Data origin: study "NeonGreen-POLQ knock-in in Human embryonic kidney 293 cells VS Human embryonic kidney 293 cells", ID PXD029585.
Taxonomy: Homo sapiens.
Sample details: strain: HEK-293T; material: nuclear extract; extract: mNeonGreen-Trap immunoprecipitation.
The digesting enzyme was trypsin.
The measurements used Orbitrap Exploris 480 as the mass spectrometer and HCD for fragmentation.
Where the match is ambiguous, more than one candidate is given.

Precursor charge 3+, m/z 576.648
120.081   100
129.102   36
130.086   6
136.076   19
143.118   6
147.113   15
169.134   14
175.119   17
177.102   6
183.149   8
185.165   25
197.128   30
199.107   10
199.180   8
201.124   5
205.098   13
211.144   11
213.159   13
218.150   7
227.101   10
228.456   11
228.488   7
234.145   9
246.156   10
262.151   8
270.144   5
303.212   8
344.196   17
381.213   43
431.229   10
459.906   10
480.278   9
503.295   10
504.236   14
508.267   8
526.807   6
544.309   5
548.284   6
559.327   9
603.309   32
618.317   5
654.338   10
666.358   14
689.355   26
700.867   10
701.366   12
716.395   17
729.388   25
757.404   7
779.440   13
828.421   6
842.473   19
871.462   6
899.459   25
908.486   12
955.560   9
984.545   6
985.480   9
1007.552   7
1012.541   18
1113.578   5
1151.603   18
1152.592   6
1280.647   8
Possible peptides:
- GLTEREAAALIVEEAR: 90%
Mods: none
Chemical formula: C73H126N22O26
Monoisotopic mass: 1726.9214 Da
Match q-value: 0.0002
Source protein: DNA polymerase theta (POLQ, O75417)
Location: 869-884
Organism: Homo sapiens
Order taken from the database: G1-A8
Marked peaks:
143.118	a2+
175.119	y1+
246.156	y2+
504.236	y4+
603.309	y5+
716.395	y6+
828.421	b8+
871.462	a9+
899.459	b9+
984.545	a10+
1012.541	b10+